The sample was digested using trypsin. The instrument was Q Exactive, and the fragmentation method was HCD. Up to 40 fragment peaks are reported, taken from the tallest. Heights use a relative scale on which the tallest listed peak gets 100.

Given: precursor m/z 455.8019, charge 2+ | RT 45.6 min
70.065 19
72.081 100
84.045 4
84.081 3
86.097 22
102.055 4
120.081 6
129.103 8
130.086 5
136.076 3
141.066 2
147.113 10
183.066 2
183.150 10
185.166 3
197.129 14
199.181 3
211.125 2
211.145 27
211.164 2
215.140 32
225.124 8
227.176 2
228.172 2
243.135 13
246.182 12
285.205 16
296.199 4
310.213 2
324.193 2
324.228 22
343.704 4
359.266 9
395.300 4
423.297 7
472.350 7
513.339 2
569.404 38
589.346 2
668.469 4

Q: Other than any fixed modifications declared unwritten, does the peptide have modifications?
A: Negative.

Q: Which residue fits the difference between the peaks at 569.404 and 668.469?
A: The spacing comes out at 99.065. That corresponds to valine (V), residue mass 99.068.

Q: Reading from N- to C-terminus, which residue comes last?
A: It is lysine (K).

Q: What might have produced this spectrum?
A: ELVPLIVK (secure)

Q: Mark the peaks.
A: 70.065: imm. P; 72.081: imm. V; 84.045: imm. E-H2O; 84.081: imm. K-NH3; 86.097: imm. L/I; 102.055: a1; 129.103: y1-H2O; 130.086: y1-NH3; 147.113: y1; 183.150: int PL-CO; 197.129: int VP; 199.181: int LI-CO; 211.145: int PL; 215.140: a2; 225.124: b2-H2O; 227.176: int LI; 228.172: y2-H2O; 243.135: b2; 246.182: y2; 285.205: y5^2; 310.213: int LVP; 324.193: b3-H2O; 324.228: int PLI; 359.266: y3; 423.297: int LVPL; 472.350: y4; 569.404: y5; 668.469: y6

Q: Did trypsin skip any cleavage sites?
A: There are none.

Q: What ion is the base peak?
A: It is imm. V at m/z 72.081: the immonium ion of valine.

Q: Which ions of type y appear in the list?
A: y1, y2, y3, y4, y5 and y6.